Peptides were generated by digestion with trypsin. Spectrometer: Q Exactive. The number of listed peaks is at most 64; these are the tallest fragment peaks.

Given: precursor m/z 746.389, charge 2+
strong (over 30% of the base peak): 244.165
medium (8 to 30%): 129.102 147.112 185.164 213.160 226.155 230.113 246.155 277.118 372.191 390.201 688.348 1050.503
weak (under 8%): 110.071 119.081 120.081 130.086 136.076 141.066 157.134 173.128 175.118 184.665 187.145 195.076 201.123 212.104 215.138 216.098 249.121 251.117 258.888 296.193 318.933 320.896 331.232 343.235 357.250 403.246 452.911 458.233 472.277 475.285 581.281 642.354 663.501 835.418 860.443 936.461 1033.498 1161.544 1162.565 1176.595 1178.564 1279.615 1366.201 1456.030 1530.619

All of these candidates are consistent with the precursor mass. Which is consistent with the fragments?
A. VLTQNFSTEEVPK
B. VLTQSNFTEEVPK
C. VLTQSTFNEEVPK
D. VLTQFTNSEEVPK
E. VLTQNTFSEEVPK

E (VLTQNTFSEEVPK). Matched fragment ions of the b and y series: 9 for A, 8 for B, 8 for C, 9 for D and 11 for E.

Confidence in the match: 99%
Explained peaks: [(120.081, "imm F"), (129.102, "y1-H2O"), (130.086, "y1-NH3"), (147.112, "y1"), (185.164, "a2"), (187.145, "int LT-CO"), (212.104, "int TQ-H2O"), (213.160, "b2"), (215.138, "int LT"), (216.098, "int NT"), (226.155, "y2-H2O"), (230.113, "int TQ"), (244.165, "y2"), (249.121, "int TF"), (296.193, "b3-H2O"), (343.235, "y3"), (472.277, "y4"), (581.281, "y10-NH3^2"), (688.348, "y6"), (835.418, "y7"), (936.461, "y8"), (1050.503, "y9"), (1161.544, "y10-NH3"), (1178.564, "y10"), (1279.615, "y11")]